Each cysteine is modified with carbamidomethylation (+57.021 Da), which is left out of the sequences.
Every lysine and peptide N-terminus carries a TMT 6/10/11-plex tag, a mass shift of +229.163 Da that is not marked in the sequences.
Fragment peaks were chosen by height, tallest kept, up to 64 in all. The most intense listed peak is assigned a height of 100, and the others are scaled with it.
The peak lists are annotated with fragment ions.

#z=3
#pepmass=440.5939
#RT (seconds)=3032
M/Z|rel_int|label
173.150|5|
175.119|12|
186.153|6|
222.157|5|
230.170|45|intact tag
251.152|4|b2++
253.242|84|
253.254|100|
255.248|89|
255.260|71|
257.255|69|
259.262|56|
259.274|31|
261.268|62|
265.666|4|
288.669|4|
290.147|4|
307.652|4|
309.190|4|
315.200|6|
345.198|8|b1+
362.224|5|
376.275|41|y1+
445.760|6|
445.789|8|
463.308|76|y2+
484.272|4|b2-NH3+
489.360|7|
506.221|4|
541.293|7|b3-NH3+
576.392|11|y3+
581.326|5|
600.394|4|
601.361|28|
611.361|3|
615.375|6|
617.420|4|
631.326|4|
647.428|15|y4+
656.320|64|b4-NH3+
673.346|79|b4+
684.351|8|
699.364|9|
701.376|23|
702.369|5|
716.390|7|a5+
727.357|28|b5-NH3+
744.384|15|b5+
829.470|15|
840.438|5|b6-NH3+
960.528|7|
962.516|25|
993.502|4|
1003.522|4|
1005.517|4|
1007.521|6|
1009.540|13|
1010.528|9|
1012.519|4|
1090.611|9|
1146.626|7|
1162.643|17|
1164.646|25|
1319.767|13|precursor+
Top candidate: DRGDAISK - 99%
Explained intensity: 32%
Backbone bonds with an ion: 6 of 7
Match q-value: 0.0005
Species: Mytilus galloprovincialis
Precursor neutral mass: 1318.760 Da
Stretches of unproven order: G3-D4

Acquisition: Material from Mytilus galloprovincialis was analysed. The sample: material: oocytes; multiplexed conditions: seawater control, DMSO 1.5 M, ethylene glycol 1.5 M, each cryoprotectant with flash freezing or monitored slow freezing; fraction: 3. Proteolysis was carried out with trypsin. Data were collected on LTQ Orbitrap Elite.